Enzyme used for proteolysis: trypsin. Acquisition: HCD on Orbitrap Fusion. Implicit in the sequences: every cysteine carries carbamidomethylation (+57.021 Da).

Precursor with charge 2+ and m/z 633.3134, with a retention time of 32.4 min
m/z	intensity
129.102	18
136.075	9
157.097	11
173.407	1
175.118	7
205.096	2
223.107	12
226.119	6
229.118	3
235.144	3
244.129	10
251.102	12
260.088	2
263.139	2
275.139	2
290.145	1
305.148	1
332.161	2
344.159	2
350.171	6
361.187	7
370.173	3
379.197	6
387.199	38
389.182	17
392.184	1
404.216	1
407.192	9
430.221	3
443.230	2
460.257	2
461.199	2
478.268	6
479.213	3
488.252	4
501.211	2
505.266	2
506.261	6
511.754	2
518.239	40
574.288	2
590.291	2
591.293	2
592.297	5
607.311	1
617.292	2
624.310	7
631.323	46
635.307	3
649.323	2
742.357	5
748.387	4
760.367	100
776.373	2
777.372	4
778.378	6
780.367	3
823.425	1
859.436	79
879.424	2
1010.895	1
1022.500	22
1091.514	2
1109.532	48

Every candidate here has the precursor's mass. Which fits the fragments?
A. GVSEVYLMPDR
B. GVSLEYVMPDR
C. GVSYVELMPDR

C; GVSYVELMPDR. Counting the matched b and y ions gives 14 for A, 14 for B and 19 for C.

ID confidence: 99%
Assignments: 175.12 -> y1; 290.15 -> y2; 387.20 -> y3; 518.24 -> y4; 631.32 -> y5; 760.37 -> y6; 859.44 -> y7; 430.22 -> y7++; 1022.50 -> y8; 511.75 -> y8++; 1109.53 -> y9; 157.10 -> b2; 244.13 -> b3; 407.19 -> b4; 506.26 -> b5; 635.31 -> b6; 748.39 -> b7; 879.42 -> b8; 1091.51 -> b10; 370.17 -> y3-NH3; 501.21 -> y4-NH3; 742.36 -> y6-H2O; 226.12 -> b3-H2O; 389.18 -> b4-H2O; 488.25 -> b5-H2O; 617.29 -> b6-H2O; 129.10 -> a2; 379.20 -> a4; 478.27 -> a5; 607.31 -> a6; 624.31 -> precursor-H2O++; 223.11 -> SY-CO internal; 229.12 -> VE internal; 235.14 -> YV-CO internal; 251.10 -> SY internal; 263.14 -> YV internal; 332.16 -> VSY-H2O internal; 350.17 -> VSY internal; 392.18 -> YVE internal; 479.21 -> SYVE internal; 505.27 -> YVEL internal; 136.08 -> immonium Y